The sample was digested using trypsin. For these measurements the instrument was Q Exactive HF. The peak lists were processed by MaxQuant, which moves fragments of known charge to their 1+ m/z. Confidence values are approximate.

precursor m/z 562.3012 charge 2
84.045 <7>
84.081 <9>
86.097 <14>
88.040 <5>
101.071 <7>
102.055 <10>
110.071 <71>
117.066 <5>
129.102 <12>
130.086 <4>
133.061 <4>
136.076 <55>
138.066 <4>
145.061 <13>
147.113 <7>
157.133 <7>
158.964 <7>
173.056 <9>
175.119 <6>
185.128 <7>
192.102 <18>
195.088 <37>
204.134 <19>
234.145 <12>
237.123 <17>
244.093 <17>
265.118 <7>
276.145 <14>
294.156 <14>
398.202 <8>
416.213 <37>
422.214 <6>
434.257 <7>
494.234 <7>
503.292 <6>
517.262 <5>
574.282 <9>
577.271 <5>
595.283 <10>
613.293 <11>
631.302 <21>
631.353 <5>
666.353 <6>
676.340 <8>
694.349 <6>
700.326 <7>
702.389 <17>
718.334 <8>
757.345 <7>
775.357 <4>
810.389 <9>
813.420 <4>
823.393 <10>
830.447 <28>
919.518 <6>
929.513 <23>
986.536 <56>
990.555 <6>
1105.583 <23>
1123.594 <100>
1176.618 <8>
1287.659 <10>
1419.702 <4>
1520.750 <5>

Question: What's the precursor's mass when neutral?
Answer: The calculation (m/z − 1.00728) × 2 returns 1122.588 Da.

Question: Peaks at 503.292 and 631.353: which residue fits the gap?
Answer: Observed 128.061, residue mass 128.059, matched to glutamine (Q).

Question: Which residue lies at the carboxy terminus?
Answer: Arginine (R).

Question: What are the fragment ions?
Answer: 175.12 = y1; 503.29 = y4; 631.35 = y5; 702.39 = y6; 830.45 = y7; 929.51 = y8; 986.54 = y9; 195.09 = b2; 294.16 = b3; 422.21 = b4; 813.42 = y7-NH3; 276.15 = b3-H2O; 1123.59 = prec; 84.05 = imm. Q-NH3; 86.10 = imm. L/I; 101.07 = imm. Q; 110.07 = imm. H

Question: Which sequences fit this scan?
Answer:
1. HGVQAQLQSR	99%

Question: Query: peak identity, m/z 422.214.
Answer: At m/z 422.214 the ion is b4, which denotes the first 4 residues (HGVQ), charge 1+.

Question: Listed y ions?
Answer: y1, y4, y5, y6, y7, y8 and y9.

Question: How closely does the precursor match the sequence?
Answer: The deviation from the calculated m/z of 562.3020 is -1.4 ppm.

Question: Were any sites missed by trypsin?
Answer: None.